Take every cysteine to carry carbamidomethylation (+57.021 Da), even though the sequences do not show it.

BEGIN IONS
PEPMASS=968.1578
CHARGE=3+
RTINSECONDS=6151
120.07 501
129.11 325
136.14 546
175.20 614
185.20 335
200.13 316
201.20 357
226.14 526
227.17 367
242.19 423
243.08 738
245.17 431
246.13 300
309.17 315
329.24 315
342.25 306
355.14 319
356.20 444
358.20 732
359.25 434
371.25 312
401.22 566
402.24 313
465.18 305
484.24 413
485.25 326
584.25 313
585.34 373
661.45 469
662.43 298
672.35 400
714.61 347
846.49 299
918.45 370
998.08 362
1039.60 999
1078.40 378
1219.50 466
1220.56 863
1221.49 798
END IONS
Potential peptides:
  QAELPASAEFINNPLGTACGFALQLNR | 0.90
Formula: C127H200N36O40S | Monoisotopic mass: 2901.4443 Da | Mass error: +2.5 ppm | Explained intensity: 16%
Fragment matches:
120.07 → imm. F
175.20 → y1
200.13 → b2
329.24 → b3
714.61 → y6
918.45 → y8
1078.40 → y9

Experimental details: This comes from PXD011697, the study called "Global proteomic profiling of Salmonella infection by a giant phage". Organism of origin: Salmonella phage SPN3US. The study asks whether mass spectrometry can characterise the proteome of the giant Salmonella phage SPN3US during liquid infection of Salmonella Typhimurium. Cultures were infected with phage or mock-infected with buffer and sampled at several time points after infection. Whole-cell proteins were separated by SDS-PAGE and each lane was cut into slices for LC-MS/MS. Sample conditions: material: cells; medium: M9CA medium with glucose. Digestion of the proteins employed trypsin. Note that the instrument was Orbitrap Fusion Lumos. Fragment tolerance: 0.5 m/z.